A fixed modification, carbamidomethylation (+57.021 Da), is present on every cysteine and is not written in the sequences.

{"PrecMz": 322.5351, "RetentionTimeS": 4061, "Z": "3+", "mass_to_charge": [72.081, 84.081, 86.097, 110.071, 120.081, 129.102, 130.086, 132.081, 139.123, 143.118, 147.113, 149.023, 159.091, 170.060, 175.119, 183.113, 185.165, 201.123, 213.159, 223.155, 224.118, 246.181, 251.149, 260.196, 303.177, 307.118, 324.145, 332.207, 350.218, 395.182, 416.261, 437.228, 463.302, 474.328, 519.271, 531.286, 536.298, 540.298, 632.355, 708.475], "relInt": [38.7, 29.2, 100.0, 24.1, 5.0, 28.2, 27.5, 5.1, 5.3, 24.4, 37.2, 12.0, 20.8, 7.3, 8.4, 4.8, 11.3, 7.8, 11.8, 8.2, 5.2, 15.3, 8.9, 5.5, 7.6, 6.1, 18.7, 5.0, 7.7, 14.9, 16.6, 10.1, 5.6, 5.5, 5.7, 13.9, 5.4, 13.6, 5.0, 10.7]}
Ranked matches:
#1 AWHIVIVK | confident
Modifications: none
Explained intensity: 72%
Bonds covered: 4 of 7
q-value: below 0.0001
Source protein: Sm 20.8 (Sm 20.8, P91804)
Organism: Schistosoma mansoni
Residues the ladder does not order: A1-W2, I4-I6
Assigned peaks: imm. V = 72.081, imm. K-NH3 = 84.081, imm. L/I = 86.097, imm. H = 110.071, y1-H2O = 129.102, y1-NH3 = 130.086, y1 = 147.113, imm. W = 159.091, internal IV-CO = 185.165, internal IV = 213.159, internal HI-CO = 223.155, y2 = 246.181, internal HI = 251.149, internal WH = 324.145, internal HIV = 350.218, b3 = 395.182, internal WHI = 437.228, internal HIVI = 463.302, internal WHIV = 536.298, y6 = 708.475

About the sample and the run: Sample from Schistosoma mansoni. Conditions of this sample: material: male head; time: adult, 45 days after mouse infection; sex: male. Cleavage enzyme: trypsin.